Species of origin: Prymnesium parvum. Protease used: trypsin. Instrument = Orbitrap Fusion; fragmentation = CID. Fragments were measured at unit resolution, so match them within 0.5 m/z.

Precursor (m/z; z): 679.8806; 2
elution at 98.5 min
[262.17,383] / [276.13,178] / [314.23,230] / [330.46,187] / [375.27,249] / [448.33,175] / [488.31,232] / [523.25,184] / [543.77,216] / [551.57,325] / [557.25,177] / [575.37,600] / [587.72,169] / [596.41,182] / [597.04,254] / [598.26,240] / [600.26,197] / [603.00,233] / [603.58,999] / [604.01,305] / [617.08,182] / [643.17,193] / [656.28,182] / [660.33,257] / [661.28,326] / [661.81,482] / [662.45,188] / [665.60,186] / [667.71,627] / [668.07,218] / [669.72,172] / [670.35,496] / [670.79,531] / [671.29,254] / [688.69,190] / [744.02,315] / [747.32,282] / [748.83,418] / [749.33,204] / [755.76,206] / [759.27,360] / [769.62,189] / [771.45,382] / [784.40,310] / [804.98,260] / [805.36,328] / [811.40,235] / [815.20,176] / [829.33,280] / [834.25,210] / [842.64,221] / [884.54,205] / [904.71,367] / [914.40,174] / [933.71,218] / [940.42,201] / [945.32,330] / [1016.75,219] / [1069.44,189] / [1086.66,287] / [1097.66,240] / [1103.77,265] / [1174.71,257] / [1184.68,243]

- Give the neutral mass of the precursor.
  In daltons, 1357.747, from (m/z − 1.00728) × 2.

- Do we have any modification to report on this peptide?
  No modifications to list.

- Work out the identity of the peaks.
  262.17 y2+; 375.27 y3+; 488.31 y4+; 575.37 y5+; 688.69 y6+; 759.27 y7+; 945.32 y9+; 1016.75 y10+; 1103.77 y11+; 1174.71 y12+; 600.26 b7+; 784.40 b9+; 1097.66 b12+; 1184.68 b13+; 1086.66 y11-NH3+; 670.79 precursor-H2O++

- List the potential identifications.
  AIASADAALSLLSR, probability 0.99

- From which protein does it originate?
  NAD(+)--protein-arginine ADP-ribosyltransferase (AB1Y20_016582, A0AB34ICW6), residues 230 to 243.